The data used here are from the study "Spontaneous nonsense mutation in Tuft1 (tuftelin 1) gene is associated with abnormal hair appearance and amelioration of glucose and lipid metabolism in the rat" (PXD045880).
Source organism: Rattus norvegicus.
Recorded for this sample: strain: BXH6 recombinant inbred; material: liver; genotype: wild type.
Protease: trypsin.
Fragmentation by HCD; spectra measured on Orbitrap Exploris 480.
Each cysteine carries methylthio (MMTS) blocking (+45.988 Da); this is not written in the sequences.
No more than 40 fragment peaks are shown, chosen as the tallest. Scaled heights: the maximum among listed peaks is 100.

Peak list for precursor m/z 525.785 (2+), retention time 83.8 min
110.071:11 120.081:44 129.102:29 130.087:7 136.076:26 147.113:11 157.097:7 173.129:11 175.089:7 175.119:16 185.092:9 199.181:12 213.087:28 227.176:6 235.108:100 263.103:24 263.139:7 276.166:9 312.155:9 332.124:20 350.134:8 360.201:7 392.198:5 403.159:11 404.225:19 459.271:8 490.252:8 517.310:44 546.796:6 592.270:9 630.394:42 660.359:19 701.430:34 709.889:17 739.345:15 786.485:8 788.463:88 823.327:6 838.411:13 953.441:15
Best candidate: DFSALLQTR - 0.99
Bond coverage: 7 of 8
Protein match: KH and NYN domain containing (Khnyn, A0ABK0LZS8)
Neutral mass: 1049.555 Da
Residues the ladder does not order: D1-F2
Assigned peaks:
mz,ion
120.081,immonium F
175.119,y1
199.181,int LL-CO
227.176,int LL
235.108,a2
263.103,b2
276.166,y2
332.124,b3-H2O
350.134,b3
403.159,b4-H2O
404.225,y3
517.310,y4
630.394,y5
701.430,y6
788.463,y7